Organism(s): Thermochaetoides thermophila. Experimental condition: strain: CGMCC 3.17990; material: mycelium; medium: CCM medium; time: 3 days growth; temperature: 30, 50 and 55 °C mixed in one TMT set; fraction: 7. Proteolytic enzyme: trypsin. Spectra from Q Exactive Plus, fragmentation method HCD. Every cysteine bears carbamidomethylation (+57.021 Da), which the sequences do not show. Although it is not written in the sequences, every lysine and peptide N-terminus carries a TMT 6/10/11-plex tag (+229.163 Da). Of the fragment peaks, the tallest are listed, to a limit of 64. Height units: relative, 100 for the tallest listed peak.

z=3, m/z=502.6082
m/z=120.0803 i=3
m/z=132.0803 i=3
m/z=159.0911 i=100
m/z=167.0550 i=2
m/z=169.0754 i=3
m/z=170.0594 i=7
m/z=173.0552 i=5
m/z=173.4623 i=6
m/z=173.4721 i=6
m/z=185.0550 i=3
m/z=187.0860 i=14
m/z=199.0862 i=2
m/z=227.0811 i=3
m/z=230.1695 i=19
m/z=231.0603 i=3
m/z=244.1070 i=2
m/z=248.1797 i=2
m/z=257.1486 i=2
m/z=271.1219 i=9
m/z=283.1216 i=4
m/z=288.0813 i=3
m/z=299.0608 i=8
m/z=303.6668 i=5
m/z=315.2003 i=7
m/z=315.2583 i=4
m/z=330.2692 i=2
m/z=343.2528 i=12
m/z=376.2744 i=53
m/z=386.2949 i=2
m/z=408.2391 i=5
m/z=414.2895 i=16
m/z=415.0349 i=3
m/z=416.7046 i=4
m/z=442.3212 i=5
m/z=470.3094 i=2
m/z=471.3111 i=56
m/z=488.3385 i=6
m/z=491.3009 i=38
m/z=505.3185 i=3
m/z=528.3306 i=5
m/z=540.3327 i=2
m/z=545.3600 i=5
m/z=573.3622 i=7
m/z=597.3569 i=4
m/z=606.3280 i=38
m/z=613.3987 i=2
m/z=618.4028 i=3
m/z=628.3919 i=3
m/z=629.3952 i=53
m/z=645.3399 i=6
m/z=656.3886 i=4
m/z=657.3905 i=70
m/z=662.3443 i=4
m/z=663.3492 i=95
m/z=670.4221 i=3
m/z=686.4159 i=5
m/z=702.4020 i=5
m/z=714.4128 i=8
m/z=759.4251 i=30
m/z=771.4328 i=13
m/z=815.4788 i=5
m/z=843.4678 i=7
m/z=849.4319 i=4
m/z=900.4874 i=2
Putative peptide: LAGWWGN[Deamidated]DK
Confidence: firm, 99%
Other possibilities: none
Modifications: deamidation on N7 | Formula: C65[13C]8H106N14[15N]2O18 | Mass error: -3.5 ppm | Matched intensity: 74% | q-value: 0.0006
Annotation: 159.0911 immonium W, 663.3492 y4+, 657.3905 b4+, 471.3111 b3+, 376.2744 y1+, 629.3952 a4+, 491.3009 y2+, 606.3280 y3+, 230.1695 tag ion, 414.2895 b2+, 343.2528 b1+, 843.4678 b5+, 645.3399 y4-H2O+, 173.0552 int. GN[Deamidated], 303.6668 y3++, 815.4788 a5+, 416.7046 y5-NH3++, 315.2583 a1+, 849.4319 y5+, 231.0603 int. N[Deamidated]D, 288.0813 int. GN[Deamidated]D, 900.4874 b6+, 244.1070 int. GW, 386.2949 a2+